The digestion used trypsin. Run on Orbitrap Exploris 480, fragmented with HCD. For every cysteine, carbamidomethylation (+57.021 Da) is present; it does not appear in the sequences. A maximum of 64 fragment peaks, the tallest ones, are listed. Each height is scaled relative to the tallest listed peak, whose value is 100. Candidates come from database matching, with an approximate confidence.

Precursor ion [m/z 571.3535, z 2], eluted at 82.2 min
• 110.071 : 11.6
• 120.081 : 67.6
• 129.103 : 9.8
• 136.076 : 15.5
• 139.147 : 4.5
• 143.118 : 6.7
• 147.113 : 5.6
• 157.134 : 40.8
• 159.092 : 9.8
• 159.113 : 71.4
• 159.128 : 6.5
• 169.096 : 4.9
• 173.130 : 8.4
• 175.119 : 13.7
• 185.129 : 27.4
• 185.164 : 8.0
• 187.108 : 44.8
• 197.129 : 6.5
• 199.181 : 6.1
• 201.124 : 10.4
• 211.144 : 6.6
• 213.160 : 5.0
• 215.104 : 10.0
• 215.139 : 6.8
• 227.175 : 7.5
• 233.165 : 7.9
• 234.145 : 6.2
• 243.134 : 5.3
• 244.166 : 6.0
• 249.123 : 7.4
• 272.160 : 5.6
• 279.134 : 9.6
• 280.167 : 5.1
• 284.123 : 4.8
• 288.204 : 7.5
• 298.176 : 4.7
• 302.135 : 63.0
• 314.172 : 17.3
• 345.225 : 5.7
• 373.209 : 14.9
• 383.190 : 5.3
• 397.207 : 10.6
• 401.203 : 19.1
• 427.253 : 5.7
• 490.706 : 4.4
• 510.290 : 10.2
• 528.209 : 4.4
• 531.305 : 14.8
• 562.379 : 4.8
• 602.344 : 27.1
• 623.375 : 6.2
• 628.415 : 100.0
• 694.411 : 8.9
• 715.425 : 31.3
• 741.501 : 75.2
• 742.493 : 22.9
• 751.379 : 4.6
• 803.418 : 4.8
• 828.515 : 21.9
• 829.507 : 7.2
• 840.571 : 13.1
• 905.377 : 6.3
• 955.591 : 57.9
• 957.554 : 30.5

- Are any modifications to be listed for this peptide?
  No, none to report.

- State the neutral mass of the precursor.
  Result 1140.692 Da; calc: (m/z − 1.00728) × 2.

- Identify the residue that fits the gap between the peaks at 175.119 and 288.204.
  The two peaks differ by 113.085; this matches leucine or isoleucine (L/I), residue mass 113.084.

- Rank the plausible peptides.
  SVDVLGGLLLR
Estimated confidence: 99%

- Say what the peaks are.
  175.119: y(1), 288.204: y(2), 628.415: y(6), 741.501: y(7), 840.571: y(8), 955.591: y(9), 187.108: b(2), 302.135: b(3), 401.203: b(4), 169.096: b(2)-H2O, 284.123: b(3)-H2O, 383.190: b(4)-H2O, 159.113: a(2), 373.209: a(4), 185.164: internal-VL-CO, 199.181: internal-LL-CO, 213.160: internal-VL, 215.104: internal-VD, 227.175: internal-LL, 314.172: internal-VDV, 427.253: internal-VDVL

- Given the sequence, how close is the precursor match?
  Taking 571.3506 as the calculated m/z, the error equals +5.1 ppm.

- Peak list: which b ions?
  b2, b3 and b4.